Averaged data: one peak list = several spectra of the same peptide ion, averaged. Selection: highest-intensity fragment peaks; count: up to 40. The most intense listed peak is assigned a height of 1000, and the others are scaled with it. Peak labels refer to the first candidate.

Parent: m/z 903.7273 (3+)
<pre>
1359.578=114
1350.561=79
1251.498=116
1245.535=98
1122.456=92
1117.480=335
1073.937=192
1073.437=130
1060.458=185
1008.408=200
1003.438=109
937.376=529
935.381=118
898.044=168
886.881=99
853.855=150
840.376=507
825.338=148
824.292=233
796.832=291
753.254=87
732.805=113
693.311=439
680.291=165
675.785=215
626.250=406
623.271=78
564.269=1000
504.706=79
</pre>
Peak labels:
b8²⁺ 504.706
y4 564.269
y10²⁺ 623.271
b10²⁺ 626.250
b11²⁺ 675.785
y11²⁺ 680.291
y5 693.311
b12²⁺ 732.805
b5 753.254
b13²⁺ 796.832
b6 824.292
b14²⁺ 825.338
y6 840.376
b15²⁺ 853.855
y15²⁺ 886.881
precursor-NH3³⁺ 898.044
b16²⁺ 935.381
b7 937.376
y7 1003.438
b8 1008.408
y8 1060.458
b18²⁺ 1073.437
b18²⁺ 13C 1073.937
y9 1117.480
b9 1122.456
y10 1245.535
b10 1251.498
b11 1350.561
y11 1359.578
Peptide: HEYYC[Carbamidomethyl]AIANEVNQGGYFEPEYR
Match confidence: high, 99%
Elemental formula: C121H165N31O39S
Bond coverage: 14 of 21
Order not fixed by the main ion series: H1-C5, P19-R22

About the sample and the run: Sample: Zea mays. Fragmentation was done with CID.